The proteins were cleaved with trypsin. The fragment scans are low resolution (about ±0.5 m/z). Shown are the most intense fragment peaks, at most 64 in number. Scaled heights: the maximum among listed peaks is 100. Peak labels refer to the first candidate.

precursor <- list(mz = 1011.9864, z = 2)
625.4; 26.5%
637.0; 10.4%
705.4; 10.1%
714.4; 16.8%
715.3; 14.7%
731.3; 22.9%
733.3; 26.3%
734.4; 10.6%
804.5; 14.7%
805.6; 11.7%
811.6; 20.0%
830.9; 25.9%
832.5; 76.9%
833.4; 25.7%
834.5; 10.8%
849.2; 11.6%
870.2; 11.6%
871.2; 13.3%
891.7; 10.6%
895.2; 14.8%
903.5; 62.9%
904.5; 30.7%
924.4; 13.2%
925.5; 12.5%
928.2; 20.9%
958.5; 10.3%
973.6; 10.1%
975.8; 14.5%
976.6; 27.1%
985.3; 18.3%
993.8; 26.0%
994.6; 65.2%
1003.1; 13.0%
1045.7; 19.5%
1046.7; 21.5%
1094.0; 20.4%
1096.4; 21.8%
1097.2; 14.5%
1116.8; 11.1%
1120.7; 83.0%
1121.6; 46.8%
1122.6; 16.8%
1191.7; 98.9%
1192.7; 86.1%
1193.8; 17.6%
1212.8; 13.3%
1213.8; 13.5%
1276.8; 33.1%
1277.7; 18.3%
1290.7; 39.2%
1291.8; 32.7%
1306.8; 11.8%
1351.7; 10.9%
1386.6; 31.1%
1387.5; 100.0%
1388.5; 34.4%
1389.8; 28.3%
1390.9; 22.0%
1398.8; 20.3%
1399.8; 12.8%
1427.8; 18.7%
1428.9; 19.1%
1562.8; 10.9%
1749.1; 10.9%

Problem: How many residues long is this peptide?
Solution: Number of residues: 17.

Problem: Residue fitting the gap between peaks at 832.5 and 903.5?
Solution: Measured gap 71.0 versus residue mass 71.0: a match to alanine (A).

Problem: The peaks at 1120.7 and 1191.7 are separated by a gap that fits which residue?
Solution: Measured gap 71.0 versus residue mass 71.0: a match to alanine (A).

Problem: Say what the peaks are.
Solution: [(625.4, "y4"), (811.6, "y6"), (924.4, "y7"), (1120.7, "y9"), (1191.7, "y10"), (1290.7, "y11"), (1427.8, "y12"), (714.4, "y12^2"), (895.2, "y15^2"), (976.6, "y16^2"), (733.3, "b6"), (832.5, "b7"), (903.5, "b8"), (1212.8, "b11"), (1398.8, "b13"), (705.4, "a6"), (804.5, "a7"), (1003.1, "p-18^2"), (734.4, "b6 13C"), (833.4, "b7 13C"), (904.5, "b8 13C"), (1121.6, "y9 13C"), (1192.7, "y10 13C"), (1291.8, "y11 13C"), (1399.8, "b13 13C"), (1428.9, "y12 13C")]

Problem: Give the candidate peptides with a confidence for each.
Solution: AYMETHVAPVIADYWEK (99%)

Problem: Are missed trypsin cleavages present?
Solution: Zero missed sites.

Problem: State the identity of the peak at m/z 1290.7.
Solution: m/z 1290.7 is labelled y11, which refers to the last 11 residues (VAPVIADYWEK), charge 1+.

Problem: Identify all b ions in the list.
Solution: b6, b7, b8, b11 and b13.